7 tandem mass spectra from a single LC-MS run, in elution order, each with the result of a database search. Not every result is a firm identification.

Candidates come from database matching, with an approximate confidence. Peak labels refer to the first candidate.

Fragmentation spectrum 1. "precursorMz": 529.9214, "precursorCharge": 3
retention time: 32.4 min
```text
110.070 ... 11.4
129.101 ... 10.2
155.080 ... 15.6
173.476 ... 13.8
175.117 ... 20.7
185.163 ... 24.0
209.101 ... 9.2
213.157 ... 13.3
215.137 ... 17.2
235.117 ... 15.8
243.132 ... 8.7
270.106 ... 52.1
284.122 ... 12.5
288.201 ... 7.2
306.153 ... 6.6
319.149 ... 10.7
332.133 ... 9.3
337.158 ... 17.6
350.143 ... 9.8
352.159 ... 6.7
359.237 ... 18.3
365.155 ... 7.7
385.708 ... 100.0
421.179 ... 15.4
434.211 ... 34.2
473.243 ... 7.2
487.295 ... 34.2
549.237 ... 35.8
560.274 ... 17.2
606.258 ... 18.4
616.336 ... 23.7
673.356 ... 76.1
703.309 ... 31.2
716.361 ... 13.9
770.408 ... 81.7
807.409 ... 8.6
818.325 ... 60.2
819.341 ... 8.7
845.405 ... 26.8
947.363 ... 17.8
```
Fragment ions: [(175.12, "y1 +R"), (288.20, "y2 +I"), (359.24, "y3 +A"), (487.30, "y4 +Q"), (616.34, "y5 +E"), (673.36, "y6 +G"), (770.41, "y7 +P"), (385.71, "y7^2"), (350.14, "b3 +DPH"), (421.18, "b4 +A"), (549.24, "b5 +Q"), (703.31, "b7 +PG"), (352.16, "b7^2"), (434.21, "y8-H2O^2"), (332.13, "b3-H2O"), (606.26, "b12-H2O^2"), (155.08, "internal PG"), (209.10, "internal HA"), (235.12, "internal PH"), (270.11, "internal PGD"), (284.12, "internal PGE"), (306.15, "internal PHA"), (337.16, "internal HAQ"), (110.07, "Imm-H")]
Top hit: DPHAQPGDPGEQAIR [99%]
Elemental formula: C66H102N22O24 | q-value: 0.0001

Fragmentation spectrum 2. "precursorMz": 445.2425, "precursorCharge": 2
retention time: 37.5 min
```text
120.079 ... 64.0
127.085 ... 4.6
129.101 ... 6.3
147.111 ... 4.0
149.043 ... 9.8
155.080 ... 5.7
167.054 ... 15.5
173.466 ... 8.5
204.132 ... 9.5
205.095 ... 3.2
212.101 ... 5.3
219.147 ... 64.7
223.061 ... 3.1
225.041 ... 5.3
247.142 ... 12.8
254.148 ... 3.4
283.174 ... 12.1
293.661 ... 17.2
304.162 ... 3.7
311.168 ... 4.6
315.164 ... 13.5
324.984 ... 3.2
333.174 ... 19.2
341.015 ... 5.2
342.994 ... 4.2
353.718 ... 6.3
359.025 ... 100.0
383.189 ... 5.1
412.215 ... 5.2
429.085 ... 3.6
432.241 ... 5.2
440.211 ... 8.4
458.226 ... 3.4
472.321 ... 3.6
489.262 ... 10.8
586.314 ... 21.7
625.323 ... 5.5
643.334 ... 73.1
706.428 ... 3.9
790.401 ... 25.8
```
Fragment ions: [(147.11, "y1 +K"), (204.13, "y2 +G"), (333.17, "y3 +E"), (432.24, "y4 +V"), (489.26, "y5 +G"), (586.31, "y6 +P"), (293.66, "y6^2"), (643.33, "y7 +G"), (790.40, "y8 +F"), (247.14, "b2 +VF"), (304.16, "b3 +G"), (129.10, "y1-H2O"), (315.16, "y3-H2O"), (625.32, "y7-H2O"), (219.15, "a2"), (127.09, "internal GP-CO"), (155.08, "internal GP"), (205.10, "internal FG"), (212.10, "internal GPG"), (254.15, "internal PGV"), (311.17, "internal GPGV"), (383.19, "internal PGVE"), (440.21, "internal PGVEG"), (120.08, "Imm-F")]
Top hit: VFGPGVEGK [99%]
Elemental formula: C41H64N10O12 | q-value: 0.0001

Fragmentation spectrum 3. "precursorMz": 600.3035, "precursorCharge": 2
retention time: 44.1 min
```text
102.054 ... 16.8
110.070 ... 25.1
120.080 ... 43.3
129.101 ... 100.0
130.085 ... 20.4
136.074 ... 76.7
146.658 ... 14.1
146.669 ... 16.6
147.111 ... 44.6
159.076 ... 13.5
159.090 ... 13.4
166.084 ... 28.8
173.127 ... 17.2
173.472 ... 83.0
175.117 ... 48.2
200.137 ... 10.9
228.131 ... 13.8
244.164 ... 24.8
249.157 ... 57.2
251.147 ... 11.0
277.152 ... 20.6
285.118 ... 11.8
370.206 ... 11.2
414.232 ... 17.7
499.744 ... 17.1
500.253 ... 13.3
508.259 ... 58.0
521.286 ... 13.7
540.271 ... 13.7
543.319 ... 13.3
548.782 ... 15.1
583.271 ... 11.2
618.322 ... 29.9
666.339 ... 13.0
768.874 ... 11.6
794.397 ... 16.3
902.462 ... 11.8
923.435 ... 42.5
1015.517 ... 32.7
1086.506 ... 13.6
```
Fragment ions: [(147.11, "y1 +K"), (666.34, "y6"), (794.40, "y7 +Q"), (923.44, "y8 +E"), (1086.51, "y9 +Y"), (277.15, "b2 +LY"), (129.10, "y1-H2O"), (130.09, "y1-NH3"), (200.14, "y2-H2O"), (249.16, "a2"), (102.05, "Imm-E"), (136.07, "Imm-Y")]
Top hit: LYEQADVYAK [99%]
Elemental formula: C55H82N12O18 | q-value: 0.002

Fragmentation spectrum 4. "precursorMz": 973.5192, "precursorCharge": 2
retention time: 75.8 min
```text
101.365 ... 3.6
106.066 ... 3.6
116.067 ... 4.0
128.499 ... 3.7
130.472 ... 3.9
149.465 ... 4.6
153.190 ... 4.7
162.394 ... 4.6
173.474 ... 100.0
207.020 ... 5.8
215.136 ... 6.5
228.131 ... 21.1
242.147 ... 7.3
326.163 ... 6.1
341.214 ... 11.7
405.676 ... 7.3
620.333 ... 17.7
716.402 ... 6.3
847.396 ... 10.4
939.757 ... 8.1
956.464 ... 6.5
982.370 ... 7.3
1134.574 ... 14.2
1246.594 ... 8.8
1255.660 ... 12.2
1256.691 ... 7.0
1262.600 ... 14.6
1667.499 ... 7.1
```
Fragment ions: [(620.33, "y5"), (1134.57, "y10"), (228.13, "b2 +VQ"), (341.21, "b3 +L")]
Top hit: VQLETIQSELNAPTQFK [90%]
Elemental formula: C86H140N22O29 | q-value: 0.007

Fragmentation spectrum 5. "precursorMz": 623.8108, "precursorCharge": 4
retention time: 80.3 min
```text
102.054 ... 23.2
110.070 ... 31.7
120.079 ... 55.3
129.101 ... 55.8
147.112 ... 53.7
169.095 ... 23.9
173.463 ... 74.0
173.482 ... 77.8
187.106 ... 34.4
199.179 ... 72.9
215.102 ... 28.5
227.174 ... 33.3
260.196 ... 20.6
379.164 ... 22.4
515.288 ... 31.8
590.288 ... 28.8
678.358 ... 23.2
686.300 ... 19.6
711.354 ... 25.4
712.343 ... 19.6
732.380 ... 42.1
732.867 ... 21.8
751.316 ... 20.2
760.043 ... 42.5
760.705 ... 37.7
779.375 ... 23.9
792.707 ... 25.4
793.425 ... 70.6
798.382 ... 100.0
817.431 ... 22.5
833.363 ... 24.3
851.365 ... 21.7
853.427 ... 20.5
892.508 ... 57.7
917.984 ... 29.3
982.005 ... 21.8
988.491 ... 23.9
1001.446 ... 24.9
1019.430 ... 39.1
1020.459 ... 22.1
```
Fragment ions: [(147.11, "y1 +K"), (260.20, "y2 +L"), (892.51, "y8"), (515.29, "y9^2 +H"), (732.38, "y13^2"), (982.01, "y17^2"), (760.04, "y20^3 +GEE"), (798.38, "y21^3 +D"), (215.10, "b2 +VD"), (129.10, "y1-H2O"), (187.11, "a2"), (102.05, "Imm-E"), (110.07, "Imm-H"), (120.08, "Imm-F")]
Top hit: VDGEEEKELASEFHVTSFPTLK [90%]
Elemental formula: C111H170N26O39 | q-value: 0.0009

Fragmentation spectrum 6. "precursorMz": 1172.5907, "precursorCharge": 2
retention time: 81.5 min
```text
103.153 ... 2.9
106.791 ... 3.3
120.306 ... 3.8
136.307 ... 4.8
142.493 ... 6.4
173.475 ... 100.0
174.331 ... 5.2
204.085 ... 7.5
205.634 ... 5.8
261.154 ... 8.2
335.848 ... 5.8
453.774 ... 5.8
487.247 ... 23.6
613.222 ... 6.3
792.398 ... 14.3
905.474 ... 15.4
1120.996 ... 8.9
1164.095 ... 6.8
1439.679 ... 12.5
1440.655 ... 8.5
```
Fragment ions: [(261.15, "y2 +NK"), (487.25, "y4 +PE"), (1439.68, "y13"), (792.40, "b7"), (905.47, "b8 +L")]
Top hit: (+42.01)-SIQVGQHLPDVLVQEGDPENK [60%]

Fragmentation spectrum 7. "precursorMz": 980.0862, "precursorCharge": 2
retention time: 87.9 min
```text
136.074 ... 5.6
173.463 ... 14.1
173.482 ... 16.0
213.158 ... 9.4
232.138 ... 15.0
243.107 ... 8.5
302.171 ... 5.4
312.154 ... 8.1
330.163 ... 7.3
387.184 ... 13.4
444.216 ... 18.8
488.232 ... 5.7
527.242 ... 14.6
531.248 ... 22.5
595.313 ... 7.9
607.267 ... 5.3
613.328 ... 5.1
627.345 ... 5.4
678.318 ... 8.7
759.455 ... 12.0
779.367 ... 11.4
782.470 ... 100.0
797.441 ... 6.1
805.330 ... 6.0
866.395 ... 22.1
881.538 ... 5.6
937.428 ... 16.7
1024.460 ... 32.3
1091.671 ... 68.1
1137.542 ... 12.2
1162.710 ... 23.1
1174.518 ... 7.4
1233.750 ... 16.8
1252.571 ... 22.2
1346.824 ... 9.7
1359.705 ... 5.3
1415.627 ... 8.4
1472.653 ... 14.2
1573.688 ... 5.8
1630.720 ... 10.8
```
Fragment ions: [(782.47, "y7"), (881.54, "y8 +V"), (1091.67, "y10 +PL"), (1162.71, "y11 +A"), (1233.75, "y12 +A"), (1346.82, "y13 +L"), (613.33, "b6"), (797.44, "b8 +LA"), (595.31, "b6-H2O")]
Top hit: AVNQSLLAAPLVPPQLTVK [90%]
Elemental formula: C90H155N23O25 | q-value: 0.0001

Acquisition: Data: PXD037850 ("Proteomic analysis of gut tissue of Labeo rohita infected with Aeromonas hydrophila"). Organism of origin: Labeo rohita. Proteomic comparison of intestine tissue of Labeo rohita (rohu) infected with Aeromonas hydrophila versus PBS-injected controls, sampled 48 hours after challenge. Label-free discovery proteomics on four pooled samples per group, with targeted SRM validation. Sample conditions: material: intestine tissue; treatment: vehicle (PBS injection); time: 48 hours post infection. Peptides were generated by digestion with trypsin. Run on Orbitrap Fusion, fragmented with HCD.